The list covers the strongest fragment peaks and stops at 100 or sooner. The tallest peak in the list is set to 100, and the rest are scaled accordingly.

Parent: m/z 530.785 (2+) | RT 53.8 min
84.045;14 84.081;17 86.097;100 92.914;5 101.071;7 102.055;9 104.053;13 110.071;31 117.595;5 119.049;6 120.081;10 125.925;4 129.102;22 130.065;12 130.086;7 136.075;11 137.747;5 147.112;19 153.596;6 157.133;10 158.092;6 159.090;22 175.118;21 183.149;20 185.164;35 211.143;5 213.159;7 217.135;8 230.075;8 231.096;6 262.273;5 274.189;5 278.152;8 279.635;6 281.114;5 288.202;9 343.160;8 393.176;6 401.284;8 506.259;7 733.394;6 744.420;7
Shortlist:
1) LVDNIIDMK (0.99)
Chemical formula: C46H81N11O15S
Theoretical neutral mass: 1059.5634 Da
Matched intensity: 48%
Bond coverage: 6 of 8
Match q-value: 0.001
Source protein: Putative Radical SAM protein (NITMOv2_0038, A0A0K2G7C2)
Protein positions: 318-326
Species: Nitrospira moscoviensis
Order not fixed by the main ion series: L1-V2, N4-I5
Fragment assignments: 147.11 (y1) | 278.15 (y2) | 393.18 (y3) | 506.26 (y4) | 733.39 (y6) | 213.16 (b2) | 129.10 (y1-H2O) | 130.09 (y1-NH3) | 185.16 (a2) | 343.16 (DNI internal) | 84.08 (imm(K-NH3)) | 86.10 (imm(L/I)) | 104.05 (imm(M))

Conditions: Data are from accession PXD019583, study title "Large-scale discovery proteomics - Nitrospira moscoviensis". Sample species: Nitrospira moscoviensis. Sample details: run type: fraction series; strain: M-1; genome: NZ_CP011801.1; material: cells; medium: NOB mineral salts medium with nitrite; setting: membrane bioreactor, steady state; extract: soluble protein fraction, high pH reversed-phase fractionated; fraction: high pH fraction 8. The protein sample was treated with trypsin for digestion. Instrument = Q Exactive.